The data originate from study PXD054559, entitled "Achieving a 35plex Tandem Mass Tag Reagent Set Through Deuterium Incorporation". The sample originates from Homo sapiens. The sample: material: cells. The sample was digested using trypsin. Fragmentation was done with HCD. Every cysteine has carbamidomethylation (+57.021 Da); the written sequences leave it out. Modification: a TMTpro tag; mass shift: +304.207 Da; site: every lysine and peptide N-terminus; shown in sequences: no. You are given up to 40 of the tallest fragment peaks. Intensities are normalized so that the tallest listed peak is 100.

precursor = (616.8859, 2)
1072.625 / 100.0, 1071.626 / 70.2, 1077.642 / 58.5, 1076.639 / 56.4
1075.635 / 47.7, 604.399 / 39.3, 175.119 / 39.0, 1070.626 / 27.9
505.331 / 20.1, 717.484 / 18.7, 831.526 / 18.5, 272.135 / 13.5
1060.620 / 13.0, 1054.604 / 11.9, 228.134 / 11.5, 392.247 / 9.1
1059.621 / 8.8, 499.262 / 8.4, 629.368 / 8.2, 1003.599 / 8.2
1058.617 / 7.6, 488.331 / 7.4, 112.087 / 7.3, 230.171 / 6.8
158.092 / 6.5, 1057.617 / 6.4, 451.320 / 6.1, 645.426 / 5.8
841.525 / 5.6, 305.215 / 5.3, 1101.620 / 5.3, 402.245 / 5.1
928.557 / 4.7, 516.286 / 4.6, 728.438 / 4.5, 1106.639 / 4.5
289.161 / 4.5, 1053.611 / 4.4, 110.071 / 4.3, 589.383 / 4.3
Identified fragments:
112.087 → imm(R-17)
158.092 → y1-17
175.119 → y1
272.135 → y2-17
289.161 → y2
305.215 → cleaved tag
392.247 → b1
402.245 → y3
499.262 → y4-17
505.331 → b2
516.286 → y4
604.399 → b3
629.368 → y5
717.484 → b4
728.438 → y6
831.526 → b5
841.525 → y7
Sequences that fit:
1. SLVINLNR 0.99
Mods: only the fixed ones | Formula: C48[13C]7H98N14[15N]2O15 | Monoisotopic mass: 1231.7573 Da | Error: -0.1 ppm | Bond coverage: 7 of 7 | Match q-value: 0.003 | Protein match: FACT complex subunit SPT16 (SUPT16H, Q9Y5B9) | Residues: 650-657